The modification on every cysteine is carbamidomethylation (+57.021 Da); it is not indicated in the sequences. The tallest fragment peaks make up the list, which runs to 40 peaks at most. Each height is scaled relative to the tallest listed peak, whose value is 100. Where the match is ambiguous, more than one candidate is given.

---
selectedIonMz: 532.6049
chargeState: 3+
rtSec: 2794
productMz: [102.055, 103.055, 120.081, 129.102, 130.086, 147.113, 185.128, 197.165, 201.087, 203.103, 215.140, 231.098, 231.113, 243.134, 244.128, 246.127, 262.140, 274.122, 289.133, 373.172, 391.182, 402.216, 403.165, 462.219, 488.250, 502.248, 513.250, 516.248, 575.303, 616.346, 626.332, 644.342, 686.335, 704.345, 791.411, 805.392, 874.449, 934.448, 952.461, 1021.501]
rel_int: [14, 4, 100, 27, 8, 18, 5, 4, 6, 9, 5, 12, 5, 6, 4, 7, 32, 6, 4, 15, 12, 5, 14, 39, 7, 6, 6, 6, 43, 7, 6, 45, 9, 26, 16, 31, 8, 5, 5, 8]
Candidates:
#1 KCLELFTELAEDK - 99%
Explained intensity: 97%
Bonds covered: 10 of 12
From protein: Heat shock protein HSP 90-alpha (HSP90AA1, P07900)
Residues: 419-431
Neutral mass: 1594.793 Da
Interpreted peaks:
  147.113 y1
  262.140 y2
  391.182 y3
  462.219 y4
  575.303 y5
  704.345 y6
  805.392 y7
  952.461 y8
  289.133 b2
  402.216 b3
  644.342 b5
  791.411 b6
  1021.501 b8
  129.102 y1-H2O
  130.086 y1-NH3
  244.128 y2-H2O
  373.172 y3-H2O
  686.335 y6-H2O
  934.448 y8-H2O
  513.250 b4-H2O
  626.332 b5-H2O
  874.449 b7-H2O
  502.248 b8-H2O²⁺
  616.346 a5
  185.128 internal LA
  201.087 internal AE
  203.103 internal TE-CO
  215.140 internal LE-CO
  231.098 internal TE
  243.134 internal LE
  246.127 internal CL-CO
  274.122 internal CL
  403.165 internal CLE
  516.248 internal CLEL
  102.055 imm(E)
  120.081 imm(F)

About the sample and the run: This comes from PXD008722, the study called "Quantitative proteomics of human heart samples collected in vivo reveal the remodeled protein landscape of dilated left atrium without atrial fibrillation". The sample was sourced from Homo sapiens. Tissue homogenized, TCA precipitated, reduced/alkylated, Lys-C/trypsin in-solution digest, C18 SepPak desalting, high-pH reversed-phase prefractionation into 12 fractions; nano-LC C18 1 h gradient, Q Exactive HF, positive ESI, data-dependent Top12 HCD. Experimental condition: material: right atrium biopsy; clinical group: mitral valve regurgitation; fraction: 8. Peptides were produced with trypsin as the protease. Peptide fragmentation: HCD.